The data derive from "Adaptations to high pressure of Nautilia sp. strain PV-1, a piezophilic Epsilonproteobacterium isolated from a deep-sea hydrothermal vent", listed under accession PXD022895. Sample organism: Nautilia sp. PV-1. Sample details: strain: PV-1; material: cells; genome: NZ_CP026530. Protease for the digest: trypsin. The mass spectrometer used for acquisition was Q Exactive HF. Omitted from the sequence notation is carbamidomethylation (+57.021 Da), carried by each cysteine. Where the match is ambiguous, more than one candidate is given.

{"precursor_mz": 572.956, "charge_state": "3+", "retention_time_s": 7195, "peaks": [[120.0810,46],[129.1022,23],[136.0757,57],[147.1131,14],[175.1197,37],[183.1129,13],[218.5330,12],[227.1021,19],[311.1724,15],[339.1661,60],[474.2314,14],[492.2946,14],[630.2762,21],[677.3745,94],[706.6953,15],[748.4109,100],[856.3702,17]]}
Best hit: VNTDEAPEIAGQFGIR, 90%
Cleavages seen: 6 of 15
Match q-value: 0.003
From protein: Thioredoxin (trx, B9L6C3)
Position in protein: 56-71
Order not shown by the fragments: V1-A6, P7-E8, G11-Q12, F13-I15
Assigned peaks: y1 at 175.12; y4 at 492.29; y6 at 677.37; y7 at 748.41; b6 at 630.28; b8 at 856.37; internal PE at 227.10; immonium F at 120.08